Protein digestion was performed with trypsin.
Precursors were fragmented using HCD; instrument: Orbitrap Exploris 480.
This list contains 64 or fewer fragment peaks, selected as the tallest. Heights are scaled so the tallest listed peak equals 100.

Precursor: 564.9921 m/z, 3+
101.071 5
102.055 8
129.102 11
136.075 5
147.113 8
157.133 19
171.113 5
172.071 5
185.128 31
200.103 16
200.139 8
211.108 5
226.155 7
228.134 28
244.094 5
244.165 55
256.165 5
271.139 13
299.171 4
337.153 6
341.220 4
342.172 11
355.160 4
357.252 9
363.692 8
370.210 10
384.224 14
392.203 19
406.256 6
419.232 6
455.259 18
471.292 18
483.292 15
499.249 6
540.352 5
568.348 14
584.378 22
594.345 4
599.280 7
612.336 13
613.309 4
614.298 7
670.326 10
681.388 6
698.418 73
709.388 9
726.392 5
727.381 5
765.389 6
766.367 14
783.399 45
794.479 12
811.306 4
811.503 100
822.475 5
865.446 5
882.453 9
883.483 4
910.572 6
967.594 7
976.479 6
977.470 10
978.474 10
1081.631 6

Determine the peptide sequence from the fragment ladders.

Converting the precursor at m/z 564.9921 (3+) to neutral mass gives 1691.954 Da.

y series (read from the C-terminus; start 19.018, water plus a proton):
y1 147.113: +128.095 = K
y2 244.165: +97.052 = P
y3 357.252: +113.087 = L/I
y4 471.292: +114.040 = N
y5 584.378: +113.086 = L/I
y6 698.418: +114.040 = N
y7 811.503: +113.085 = L/I
y8 910.572: +99.069 = V
y9 967.594: +57.022 = G
y10 1081.631: +114.037 = N
Intact peptide (MH+) less the final y ion: 611.33 = a stretch of undetermined residues

b series, read from the N-terminus, starting from a proton (1.007):
b2 185.128: +184.121 = a gap that could be A + L/I
b3 256.165: +71.037 = A
b4 384.224: +128.059 = Q
b5 483.292: +99.068 = V
b6 612.336: +129.044 = E
b8 783.399: +171.063 = a gap that could be G + N

Sequence with mass gaps: <gap 184.121>AQVENGVLNLNLPK. Leu and Ile weigh the same, so both are written L.

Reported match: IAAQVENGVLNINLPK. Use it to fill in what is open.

184.121: IA, 184.121 by calculation
The whole peptide comes to 1691.957 Da, against 1691.954 measured.

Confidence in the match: 99%
Ions assigned: 101.07 -> imm(Q); 102.06 -> imm(E); 129.10 -> y(1)-H2O; 147.11 -> y(1); 157.13 -> a(2); 172.07 -> int(NG); 185.13 -> b(2); 200.10 -> int(AQ); 200.14 -> int(QV-CO); 226.16 -> y(2)-H2O; 228.13 -> int(QV); 244.09 -> int(EN); 244.17 -> y(2); 256.17 -> b(3); 271.14 -> int(AAQ); 299.17 -> int(AQV); 341.22 -> int(LNI); 357.25 -> y(3); 370.21 -> int(AAQV); 384.22 -> b(4); 406.26 -> y(7)++; 455.26 -> int(LNIN); 471.29 -> y(4); 483.29 -> b(5); 584.38 -> y(5); 612.34 -> b(6); 681.39 -> y(6)-NH3; 698.42 -> y(6); 765.39 -> b(8)-H2O; 766.37 -> b(8)-NH3; 783.40 -> b(8); 794.48 -> y(7)-NH3; 811.50 -> y(7); 865.45 -> b(9)-NH3; 910.57 -> y(8); 967.59 -> y(9); 1081.63 -> y(10)